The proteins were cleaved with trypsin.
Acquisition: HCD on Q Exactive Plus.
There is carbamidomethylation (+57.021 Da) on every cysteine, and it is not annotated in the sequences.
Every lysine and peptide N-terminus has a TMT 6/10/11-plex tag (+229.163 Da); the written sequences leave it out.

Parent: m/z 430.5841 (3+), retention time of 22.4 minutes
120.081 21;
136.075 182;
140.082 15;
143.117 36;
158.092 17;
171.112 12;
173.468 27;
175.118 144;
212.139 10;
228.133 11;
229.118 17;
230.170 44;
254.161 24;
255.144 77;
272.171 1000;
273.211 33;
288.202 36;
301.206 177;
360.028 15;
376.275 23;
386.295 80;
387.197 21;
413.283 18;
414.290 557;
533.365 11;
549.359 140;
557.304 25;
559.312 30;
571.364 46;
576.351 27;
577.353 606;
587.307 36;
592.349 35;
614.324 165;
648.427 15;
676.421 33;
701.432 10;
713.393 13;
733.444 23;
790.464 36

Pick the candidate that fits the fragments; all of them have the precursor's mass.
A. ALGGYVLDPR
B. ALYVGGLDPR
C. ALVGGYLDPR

Candidate B.

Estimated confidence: very strong
Ions assigned: 175.118 is y1 | 272.171 is y2 | 387.197 is y3 | 557.304 is y5 | 614.324 is y6 | 713.393 is y7 | 301.206 is b1 | 414.290 is b2 | 577.353 is b3 | 676.421 is b4 | 733.444 is b5 | 790.464 is b6 | 158.092 is y1-NH3 | 254.161 is y2-H2O | 255.144 is y2-NH3 | 273.211 is a1 | 386.295 is a2 | 549.359 is a3 | 648.427 is a4 | 143.117 is internal GL-CO | 171.112 is internal GL | 228.133 is internal GGL | 229.118 is internal LD | 136.075 is immonium Y | 230.170 is tag ion